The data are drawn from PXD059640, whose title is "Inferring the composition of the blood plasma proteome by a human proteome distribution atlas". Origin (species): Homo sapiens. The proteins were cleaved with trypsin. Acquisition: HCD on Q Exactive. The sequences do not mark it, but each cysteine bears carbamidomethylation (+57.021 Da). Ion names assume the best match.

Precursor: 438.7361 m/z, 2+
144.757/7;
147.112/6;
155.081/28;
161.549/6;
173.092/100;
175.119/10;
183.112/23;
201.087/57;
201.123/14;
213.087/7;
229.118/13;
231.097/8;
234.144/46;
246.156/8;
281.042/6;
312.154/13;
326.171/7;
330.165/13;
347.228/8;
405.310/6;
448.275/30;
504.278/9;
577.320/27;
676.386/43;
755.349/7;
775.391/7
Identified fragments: 147.11 = y1, 234.14 = y2, 347.23 = y3, 448.28 = y4, 577.32 = y5, 676.39 = y6, 201.09 = b2, 173.09 = a2, 183.11 = internal IS-H2O, 201.12 = internal IS, 213.09 = internal ET-H2O, 229.12 = internal EV, 231.10 = internal ET, 312.15 = internal VET-H2O, 330.17 = internal VET
Plausible peptides:
1. AEVETISK [0.99]
Calculated mass: 875.4600 Da
Error: -2.7 ppm
Intensity explained: 80%
Bonds covered: 6 of 7
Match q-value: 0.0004
Order taken from the database: A1-E2